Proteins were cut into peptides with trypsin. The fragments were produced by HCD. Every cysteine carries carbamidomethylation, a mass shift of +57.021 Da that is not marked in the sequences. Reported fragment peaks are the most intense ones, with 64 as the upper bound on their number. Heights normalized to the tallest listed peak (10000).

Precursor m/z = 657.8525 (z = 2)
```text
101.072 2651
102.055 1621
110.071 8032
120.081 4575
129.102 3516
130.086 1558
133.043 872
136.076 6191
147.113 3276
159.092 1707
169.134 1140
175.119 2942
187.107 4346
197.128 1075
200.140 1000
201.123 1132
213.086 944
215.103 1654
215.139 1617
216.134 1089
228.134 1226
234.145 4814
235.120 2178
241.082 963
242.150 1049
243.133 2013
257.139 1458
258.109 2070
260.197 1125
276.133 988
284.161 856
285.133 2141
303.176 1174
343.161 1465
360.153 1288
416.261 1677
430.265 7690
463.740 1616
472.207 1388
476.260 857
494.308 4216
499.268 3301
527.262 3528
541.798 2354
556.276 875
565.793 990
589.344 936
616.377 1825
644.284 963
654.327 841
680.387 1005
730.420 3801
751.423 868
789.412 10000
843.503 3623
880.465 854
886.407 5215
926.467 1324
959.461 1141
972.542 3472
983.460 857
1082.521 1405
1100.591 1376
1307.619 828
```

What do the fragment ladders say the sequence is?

The precursor has m/z 657.8525 and charge 2+, which gives a neutral mass of 1313.690 Da.

Stepping through the y ions from the C-terminus, beginning from water plus a proton (19.018):
y1 175.119: +156.101 = R
y2 303.176: +128.057 = Q
y3 416.261: +113.085 = L/I
y5 616.377: +200.116 = tentatively L/I + S, or T + V, order unknown
y6 730.420: +114.043 = N
y7 843.503: +113.083 = L/I
y8 972.542: +129.039 = E
Last y ion to MH+: 342.16 = an unread stretch

b ions: N-terminus first, starting mass one proton (1.007):
b2 215.103: +214.096 = tentatively D + V, order unknown
b3 343.161: +128.058 = Q
b4 472.207: +129.046 = E

Together the steps give (214.096 Da)QELN(200.116 Da)LQR, with each open stretch written as its mass. L stands for leucine or isoleucine, which have the same mass.

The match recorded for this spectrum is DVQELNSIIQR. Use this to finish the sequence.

- DV: calculated 214.095, observed 214.096
- SI: calculated 200.116, observed 200.116
Peptide mass: 1313.694 Da (calculated).

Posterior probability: 99%
Peak assignments:
- imm(Q), 101.072
- imm(E), 102.055
- y1, 175.119
- a2, 187.107
- b2, 215.103
- y2, 303.176
- b3, 343.161
- y3, 416.261
- b4, 472.207
- y9-H2O++, 541.798
- y5, 616.377
- y6, 730.420
- y7, 843.503
- y8, 972.542